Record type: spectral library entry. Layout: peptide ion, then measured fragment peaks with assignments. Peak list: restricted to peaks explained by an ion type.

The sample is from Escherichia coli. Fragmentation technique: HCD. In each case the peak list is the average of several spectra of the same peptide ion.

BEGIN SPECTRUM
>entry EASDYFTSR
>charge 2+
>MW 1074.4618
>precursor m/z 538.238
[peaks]
84.045 / 23 imm(E-H2O)
88.040 / 5 imm(D)
102.056 / 25 a1
112.088 / 4 imm(R-NH3)
120.081 / 20 imm(F)
131.082 / 4 internal AS-CO
136.076 / 80 imm(Y)
141.066 / 2 internal AS-H2O
157.109 / 3 y1-H2O
158.093 / 6 y1-NH3
159.077 / 5 internal AS
173.092 / 60 a2
175.072 / 7 internal SD-CO
175.119 / 35 y1
183.077 / 38 b2-H2O
185.056 / 5 internal SD-H2O
201.087 / 20 b2
203.067 / 18 internal SD
245.126 / 6 y2-NH3
249.124 / 2 internal FT
251.103 / 10 internal DY-CO
262.152 / 24 y2
270.109 / 15 b3-H2O
279.097 / 3 internal DY
345.188 / 3 y3-H2O
346.172 / 5 y3-NH3
363.199 / 75 y3
366.131 / 5 internal SDY
385.136 / 34 b4-H2O
492.257 / 6 y4-H2O
493.242 / 3 y4-NH3
510.268 / 100 y4
548.200 / 3 b5-H2O
673.332 / 64 y5
788.359 / 23 y6
875.391 / 35 y7
946.426 / 3 y8
END SPECTRUM
Conf.: 99%

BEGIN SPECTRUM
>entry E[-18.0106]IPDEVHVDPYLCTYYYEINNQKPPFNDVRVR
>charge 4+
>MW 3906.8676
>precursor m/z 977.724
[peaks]
101.071 / 11 imm(Q)
102.055 / 7 imm(E)
110.071 / 27 imm(H)
120.081 / 32 imm(F)
136.076 / 100 imm(Y)
175.119 / 17 y1
183.149 / 8 internal IP-CO
197.128 / 15 a2
211.144 / 7 internal IP
215.139 / 11 internal EI-CO
225.122 / 4 b2
228.134 / 6 internal IN
233.128 / 9 internal PY-CO
237.123 / 5 internal TY-CO
243.133 / 3 internal EI
261.123 / 7 internal PY
265.118 / 3 internal TY
265.181 / 6 y4++
274.187 / 6 y2
293.112 / 3 internal YE
299.138 / 10 internal YY-CO
327.133 / 7 internal YY
342.129 / 12 internal PDE
352.161 / 8 internal HVD
456.176 / 4 internal YYE
529.356 / 16 y4
550.302 / 14 y9++
557.262 / 4 b10++
571.249 / 5 internal PPFND
614.349 / 3 y10++
792.420 / 9 y13++
802.371 / 11 b7
848.966 / 12 y14++
901.438 / 8 b8
904.977 / 4 y15-NH3++
913.484 / 11 y15++
986.508 / 7 y16-NH3++
995.016 / 14 y16++
1016.468 / 28 b9
1076.548 / 15 y17++
1082.574 / 19 y9-NH3
1099.599 / 16 y9
1113.517 / 5 b10
1149.561 / 2 y18-NH3++
1158.074 / 7 y18++
1248.583 / 4 a11
1260.104 / 4 y20++
1276.583 / 18 b11
1389.667 / 4 b12
END SPECTRUM
Conf.: 99%